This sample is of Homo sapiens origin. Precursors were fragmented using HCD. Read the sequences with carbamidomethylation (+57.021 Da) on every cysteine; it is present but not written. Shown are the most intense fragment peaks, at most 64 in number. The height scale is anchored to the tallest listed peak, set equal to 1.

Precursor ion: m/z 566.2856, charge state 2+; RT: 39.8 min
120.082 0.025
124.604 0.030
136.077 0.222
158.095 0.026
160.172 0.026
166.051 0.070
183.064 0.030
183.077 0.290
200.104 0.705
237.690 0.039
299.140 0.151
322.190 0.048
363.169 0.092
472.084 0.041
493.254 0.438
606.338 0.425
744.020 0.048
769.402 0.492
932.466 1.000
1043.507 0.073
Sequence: AQYYLGNFR
P(correct): 99%
Molecular formula: C53H74N14O14
Error: +5.1 ppm
Matched intensity: 90%
Taxon: Homo sapiens
Neutral mass: 1130.557 Da
Matched peaks:
120.082,imm F
136.077,imm Y
158.095,y1-NH3
183.077,b2-NH3
200.104,b2
322.190,y2
363.169,b3
493.254,y4
606.338,y5
769.402,y6
932.466,y7
1043.507,y8-NH3